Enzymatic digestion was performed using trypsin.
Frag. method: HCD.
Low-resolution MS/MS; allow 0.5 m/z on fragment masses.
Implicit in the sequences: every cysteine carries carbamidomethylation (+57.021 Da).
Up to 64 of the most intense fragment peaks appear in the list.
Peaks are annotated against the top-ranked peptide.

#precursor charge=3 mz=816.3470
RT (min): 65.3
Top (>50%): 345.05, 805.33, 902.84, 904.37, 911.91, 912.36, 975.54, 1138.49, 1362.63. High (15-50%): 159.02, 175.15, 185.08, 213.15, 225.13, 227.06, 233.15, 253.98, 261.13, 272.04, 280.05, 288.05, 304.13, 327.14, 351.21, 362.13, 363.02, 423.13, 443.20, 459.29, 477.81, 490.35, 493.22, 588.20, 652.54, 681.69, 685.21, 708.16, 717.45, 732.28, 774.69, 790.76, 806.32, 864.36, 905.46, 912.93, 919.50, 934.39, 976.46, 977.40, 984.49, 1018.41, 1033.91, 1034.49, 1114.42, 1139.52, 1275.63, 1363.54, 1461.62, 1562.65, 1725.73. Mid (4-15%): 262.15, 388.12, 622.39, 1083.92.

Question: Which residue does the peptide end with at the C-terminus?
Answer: Arginine [R].

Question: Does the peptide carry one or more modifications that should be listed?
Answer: Modifications to report: none.

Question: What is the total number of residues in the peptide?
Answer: It has 20 residues.

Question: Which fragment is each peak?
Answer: 175.15: y(1) +R | 304.13: y(2) +E | 490.35: y(3) +W | 805.33: y(6) +GEE | 904.37: y(7) +V | 975.54: y(8) +A | 1138.49: y(9) +Y | 1275.63: y(10) +H | 1362.63: y(11) +S | 681.69: y(11) 2+ | 1461.62: y(12) +V | 1562.65: y(13) +T | 1725.73: y(14) +Y | 912.36: y(15) 2+ +P | 443.20: b(7) 2+ | 185.08: b(2)-H2O | 345.05: b(3)-H2O | 159.02: imm(W) | 806.32: y(6) isotope | 905.46: y(7) isotope | 976.46: y(8) isotope | 1139.52: y(9) isotope | 1363.54: y(11) isotope

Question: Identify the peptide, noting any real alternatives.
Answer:
1) DSCFDPYTVSHYAVGEEWER, probability 99%

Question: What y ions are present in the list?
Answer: y1, y2, y3, y6, y7, y8, y9, y10, y11, y12, y13, y14 and y15.